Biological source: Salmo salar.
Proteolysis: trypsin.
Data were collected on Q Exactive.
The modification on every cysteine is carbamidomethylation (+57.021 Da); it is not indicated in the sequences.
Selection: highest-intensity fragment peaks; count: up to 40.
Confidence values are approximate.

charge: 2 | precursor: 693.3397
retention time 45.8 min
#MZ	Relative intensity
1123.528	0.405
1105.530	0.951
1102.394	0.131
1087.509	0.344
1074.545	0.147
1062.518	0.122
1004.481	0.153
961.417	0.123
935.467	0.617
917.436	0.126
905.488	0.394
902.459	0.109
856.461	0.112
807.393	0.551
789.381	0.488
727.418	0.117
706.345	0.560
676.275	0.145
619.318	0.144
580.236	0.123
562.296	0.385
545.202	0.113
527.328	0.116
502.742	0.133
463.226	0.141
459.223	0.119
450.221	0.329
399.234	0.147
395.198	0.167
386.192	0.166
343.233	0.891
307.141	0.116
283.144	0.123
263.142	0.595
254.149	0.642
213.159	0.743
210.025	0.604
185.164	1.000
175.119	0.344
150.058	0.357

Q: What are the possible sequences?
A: KVGGGYGSTQSTIM
How sure: 0.99

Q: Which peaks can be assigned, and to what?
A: 150.058 y1+, 263.142 y2+, 395.198 b9-H2O++, 399.234 b5+, 459.223 b10-H2O++, 502.742 b11-H2O++, 562.296 b6+, 619.318 b7+, 706.345 b8+, 789.381 b9-H2O+, 807.393 b9+, 917.436 b10-H2O+, 935.467 b10+, 1004.481 b11-H2O+, 1105.530 b12-H2O+, 1123.528 b12+